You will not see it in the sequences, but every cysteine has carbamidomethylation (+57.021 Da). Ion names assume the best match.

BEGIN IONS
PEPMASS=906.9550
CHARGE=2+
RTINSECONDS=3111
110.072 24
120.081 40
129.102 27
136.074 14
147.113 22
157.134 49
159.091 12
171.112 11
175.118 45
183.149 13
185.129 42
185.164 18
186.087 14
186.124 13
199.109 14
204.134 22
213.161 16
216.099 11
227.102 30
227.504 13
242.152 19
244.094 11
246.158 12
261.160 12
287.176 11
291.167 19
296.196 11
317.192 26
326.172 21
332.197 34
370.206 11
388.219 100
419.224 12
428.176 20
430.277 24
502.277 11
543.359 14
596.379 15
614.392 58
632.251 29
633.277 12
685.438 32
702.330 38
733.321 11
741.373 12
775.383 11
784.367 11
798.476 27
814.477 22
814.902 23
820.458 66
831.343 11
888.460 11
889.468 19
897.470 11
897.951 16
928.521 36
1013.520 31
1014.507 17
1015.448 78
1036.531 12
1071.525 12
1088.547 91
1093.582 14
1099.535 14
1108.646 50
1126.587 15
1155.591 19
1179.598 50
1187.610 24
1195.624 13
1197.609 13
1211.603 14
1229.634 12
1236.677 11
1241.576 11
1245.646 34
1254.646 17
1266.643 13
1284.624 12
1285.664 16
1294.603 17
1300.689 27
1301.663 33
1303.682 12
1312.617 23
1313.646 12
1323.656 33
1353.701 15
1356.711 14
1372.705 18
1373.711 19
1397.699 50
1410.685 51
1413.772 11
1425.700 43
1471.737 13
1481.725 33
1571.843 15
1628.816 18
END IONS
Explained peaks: y1 +K 147.113 | y2 +G 204.134 | y3 +S 291.167 | y4 +P 388.219 | y8 798.476 | y11 +PFD(+21.98) 1179.598 | y12 +S 1266.643 | y13 +G 1323.656 | y14 +S 1410.685 | y15 +A 1481.725 | y15^2 741.373 | y16^2 +F 814.902 | b2 +AI 185.129 | b3 +F 332.197 | b10 1015.448 | b13 +PVT 1312.617 | b14 +L 1425.700 | y1-H2O 129.102 | y2-H2O 186.124 | y4-H2O 370.206 | b13-H2O 1294.603 | a2 157.134 | a13 1284.624 | a14 1397.699 | precursor-H2O^2 897.951 | ASG internal 216.099 | F immonium 120.081
Match: AIFASGSPFDPVTLPSGK with a sodium ion in place of a proton (+21.982 Da); the site is not settled
P(correct): 90%
Taxon: Bos taurus | Measured neutral mass: 1811.895 Da

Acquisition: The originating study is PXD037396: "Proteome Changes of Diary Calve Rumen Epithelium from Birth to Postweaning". Derived from Bos taurus. Digested with trypsin. Fragmentation was carried out by HCD, with Q Exactive HF as the instrument.